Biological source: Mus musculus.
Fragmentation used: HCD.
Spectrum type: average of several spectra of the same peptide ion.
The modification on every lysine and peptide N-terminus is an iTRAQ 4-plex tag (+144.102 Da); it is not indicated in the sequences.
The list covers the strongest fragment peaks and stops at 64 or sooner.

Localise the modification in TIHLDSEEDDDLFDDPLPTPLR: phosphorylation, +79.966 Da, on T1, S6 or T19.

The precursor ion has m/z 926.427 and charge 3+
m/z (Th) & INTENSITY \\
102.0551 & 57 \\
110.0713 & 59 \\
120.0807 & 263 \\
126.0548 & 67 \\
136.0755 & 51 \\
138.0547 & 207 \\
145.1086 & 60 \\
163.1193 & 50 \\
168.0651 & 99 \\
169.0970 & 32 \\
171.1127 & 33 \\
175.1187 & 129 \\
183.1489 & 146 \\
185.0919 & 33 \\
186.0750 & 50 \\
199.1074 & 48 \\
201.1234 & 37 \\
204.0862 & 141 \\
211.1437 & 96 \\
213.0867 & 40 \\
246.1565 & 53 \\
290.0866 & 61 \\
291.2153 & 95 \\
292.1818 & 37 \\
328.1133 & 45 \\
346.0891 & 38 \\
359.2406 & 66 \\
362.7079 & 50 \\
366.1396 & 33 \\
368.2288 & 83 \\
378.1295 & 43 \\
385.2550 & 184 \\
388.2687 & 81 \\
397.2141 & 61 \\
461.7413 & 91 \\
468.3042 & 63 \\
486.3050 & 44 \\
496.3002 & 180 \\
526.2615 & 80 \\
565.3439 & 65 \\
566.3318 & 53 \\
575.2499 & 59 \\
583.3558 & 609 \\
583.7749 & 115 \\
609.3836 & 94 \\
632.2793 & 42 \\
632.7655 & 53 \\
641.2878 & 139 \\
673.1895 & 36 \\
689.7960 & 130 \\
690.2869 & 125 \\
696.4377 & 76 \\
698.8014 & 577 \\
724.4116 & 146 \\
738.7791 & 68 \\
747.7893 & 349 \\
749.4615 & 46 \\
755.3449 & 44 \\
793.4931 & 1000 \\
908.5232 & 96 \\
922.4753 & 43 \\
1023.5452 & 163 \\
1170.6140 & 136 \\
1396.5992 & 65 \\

The site of modification is S6; the peptide is TIHLDS[Phospho]EEDDDLFDDPLPTPLR. Modification at S6 explains b3 at 496.3002, b4 at 609.3836 and b5 at 724.4116; modification at T1 does not. Looking at y5 at 583.3558, b11++ at 747.7893 and y7 at 793.4931, the match is with S6, not with T19.

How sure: 0.99
Fragment annotation: {"175.12": "y1", "385.26": "y3", "486.31": "y4", "583.36": "y5", "292.18": "y5++", "696.44": "y6", "793.49": "y7", "908.52": "y8", "1023.55": "y9", "1170.61": "y10", "246.16": "b1", "359.24": "b2", "496.30": "b3", "609.38": "b4", "724.41": "b5", "362.71": "b5++", "575.25": "b8++", "632.77": "b9++", "747.79": "b11++", "368.23": "y3-NH3", "565.34": "y5-H2O", "566.33": "y5-NH3", "922.48": "b7-H3PO4", "461.74": "b7-H3PO4++", "526.26": "b8-H3PO4++", "583.77": "b9-H3PO4++", "641.29": "b10-H3PO4++", "1396.60": "b11-H3PO4", "698.80": "b11-H3PO4++", "738.78": "b11-H2O++", "755.34": "b12-H3PO4++", "468.30": "a3", "171.11": "int(PT-CO)", "183.15": "int(PL-CO)", "185.09": "int(DP-CO)", "199.11": "int(PT)", "211.14": "int(PL)", "213.09": "int(DP)", "328.11": "int(DDP)", "346.09": "int(DDD)", "378.13": "int(FDD)", "102.06": "imm(E)", "110.07": "imm(H)", "120.08": "imm(F)", "145.11": "intact tag"}